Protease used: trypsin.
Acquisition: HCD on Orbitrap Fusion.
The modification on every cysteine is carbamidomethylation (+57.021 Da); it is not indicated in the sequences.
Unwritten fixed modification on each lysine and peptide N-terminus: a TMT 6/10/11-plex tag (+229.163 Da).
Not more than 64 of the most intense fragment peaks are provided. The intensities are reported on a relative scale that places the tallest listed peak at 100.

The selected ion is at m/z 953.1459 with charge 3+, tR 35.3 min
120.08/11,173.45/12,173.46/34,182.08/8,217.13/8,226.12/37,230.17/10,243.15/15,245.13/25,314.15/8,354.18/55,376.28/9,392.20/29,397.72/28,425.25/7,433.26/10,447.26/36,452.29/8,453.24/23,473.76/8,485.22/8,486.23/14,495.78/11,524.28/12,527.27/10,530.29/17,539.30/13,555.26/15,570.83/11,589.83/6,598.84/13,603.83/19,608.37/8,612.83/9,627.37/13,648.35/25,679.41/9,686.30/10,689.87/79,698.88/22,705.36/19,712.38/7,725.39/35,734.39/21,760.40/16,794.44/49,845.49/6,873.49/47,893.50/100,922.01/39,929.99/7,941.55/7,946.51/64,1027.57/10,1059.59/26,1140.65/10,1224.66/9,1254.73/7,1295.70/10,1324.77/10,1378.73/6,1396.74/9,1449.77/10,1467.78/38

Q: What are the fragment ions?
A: immonium F (120.08), y1 (182.08), internal PF-CO (217.13), internal PQ (226.12), intact tag (230.17), internal PF (245.13), internal PQQ (354.18), internal PFF (392.20), b5(2+) (397.72), b6(2+) (447.26), internal PQQV (453.24), internal MPQQ (485.22), b7(2+) (495.78), internal PQQVA (524.28), b8-H2O(2+) (530.29), b8(2+) (539.30), internal PFFY (555.26), b9-H2O(2+) (603.83), b3 (608.37), b9(2+) (612.83), b10(2+) (648.35), b4 (679.41), internal PFFYM (686.30), b11-H2O(2+) (689.87), b11(2+) (698.88), y6 (705.36), b12-H2O(2+) (725.39), b12(2+) (734.39), b5 (794.44), b6 (893.50), b15(2+) (929.99), b8-H2O (1059.59), b9 (1224.66), b10 (1295.70), b11-H2O (1378.73), b11 (1396.74), b12-H2O (1449.77), b12 (1467.78)

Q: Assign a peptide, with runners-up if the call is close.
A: IQHADVPSFATAPFFYMPQQVAY
ID confidence: firm

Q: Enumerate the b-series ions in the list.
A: b3, b4, b5, b6, b7, b8, b9, b10, b11, b12 and b15.

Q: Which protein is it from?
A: Tubulin--tyrosine ligase-like protein 12 (TTLL12, Q14166), residues 201 to 223.

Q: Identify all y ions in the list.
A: y1 and y6.

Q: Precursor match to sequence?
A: m/z (calc) = 953.1455; error = +0.4 ppm.